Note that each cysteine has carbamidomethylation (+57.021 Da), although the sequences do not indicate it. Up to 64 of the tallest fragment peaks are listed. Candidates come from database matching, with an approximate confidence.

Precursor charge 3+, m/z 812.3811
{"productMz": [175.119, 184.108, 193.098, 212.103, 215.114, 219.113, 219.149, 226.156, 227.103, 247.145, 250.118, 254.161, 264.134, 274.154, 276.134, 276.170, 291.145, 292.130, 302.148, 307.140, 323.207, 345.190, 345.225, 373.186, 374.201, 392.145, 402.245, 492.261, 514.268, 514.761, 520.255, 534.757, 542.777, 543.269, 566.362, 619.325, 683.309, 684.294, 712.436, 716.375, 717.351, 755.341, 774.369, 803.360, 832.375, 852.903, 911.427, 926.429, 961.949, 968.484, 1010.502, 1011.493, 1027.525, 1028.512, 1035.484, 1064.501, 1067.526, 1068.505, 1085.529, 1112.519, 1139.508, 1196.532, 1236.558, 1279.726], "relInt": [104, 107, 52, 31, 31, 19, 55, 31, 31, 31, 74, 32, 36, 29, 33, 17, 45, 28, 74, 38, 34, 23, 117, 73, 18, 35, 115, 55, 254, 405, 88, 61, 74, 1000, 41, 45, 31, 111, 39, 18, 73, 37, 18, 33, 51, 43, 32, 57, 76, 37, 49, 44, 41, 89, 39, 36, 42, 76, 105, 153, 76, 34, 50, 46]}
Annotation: 402.245 y4, 717.351 y7, 832.375 y8, 1085.529 y10, 543.269 y10^2+, 803.360 y14^2+, 852.903 y15^2+, 926.429 y16^2+, 961.949 y17^2+, 1035.484 y18^2+, 1112.519 y20^2+, 774.369 y21^3+, 212.103 b2, 215.114 y2-NH3, 1067.526 y10-H2O, 1068.505 y10-NH3, 534.757 y10-NH3^2+, 291.145 b3-H2O, 292.130 b3-NH3, 184.108 a2, 219.113 int. FA, 219.149 int. FV-CO, 247.145 int. FV, 254.161 int. PR, 276.134 int. GFA, 302.148 int. PGF, 373.186 int. PGFA, 392.145 int. FED, 520.255 int. PGFAF, 619.325 int. PGFAFV, 684.294 int. PRDAED
Match: NPPGFAFVEFEDPRDAEDAVRG [90%]
Mods: none
Molecular formula: C108H155N29O36
Cleavages seen: 11 of 21
Protein: Serine/arginine-rich splicing factor 7 (SRSF7, Q16629)
Measured neutral mass: 2434.121 Da
Residues the ladder does not order: P3-G4, E9-D12, P13-R14, A16-D18, A19-G22

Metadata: Sample: Homo sapiens. Conditions of this sample: material: lymph node metastasis tissue; clinical group: metastatic melanoma; extract: tryptic peptides, SCX fractionated; method: nano-LC C18, Q Exactive top10 DDA; fraction: SCX fraction 100 mM KCl. For these spectra the fragmentation method was HCD.